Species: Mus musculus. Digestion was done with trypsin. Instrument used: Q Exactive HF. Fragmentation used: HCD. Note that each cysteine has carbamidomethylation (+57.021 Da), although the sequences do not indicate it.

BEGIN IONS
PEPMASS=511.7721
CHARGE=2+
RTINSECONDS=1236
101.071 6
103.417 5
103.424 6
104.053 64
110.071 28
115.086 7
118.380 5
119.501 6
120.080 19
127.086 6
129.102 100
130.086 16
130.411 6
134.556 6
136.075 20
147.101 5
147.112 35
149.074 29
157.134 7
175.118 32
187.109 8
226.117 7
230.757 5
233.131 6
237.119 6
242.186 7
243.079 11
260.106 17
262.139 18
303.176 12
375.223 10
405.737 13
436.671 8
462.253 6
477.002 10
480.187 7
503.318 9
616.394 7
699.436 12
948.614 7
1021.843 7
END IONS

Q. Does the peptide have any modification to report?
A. Yes, the peptide bears oxidation on M3.

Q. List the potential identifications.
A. MQM[Oxidation]LKLDK [firm]

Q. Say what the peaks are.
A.
* 147.112 = y1
* 262.139 = y2
* 375.223 = y3
* 503.318 = y4
* 260.106 = b2
* 129.102 = y1-H2O
* 130.086 = y1-NH3
* 699.436 = y6-CH4SO
* 243.079 = b2-NH3
* 101.071 = immonium Q
* 104.053 = immonium M

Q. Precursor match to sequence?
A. The theoretical value, m/z 511.7723, yields a relative error of -0.4 ppm.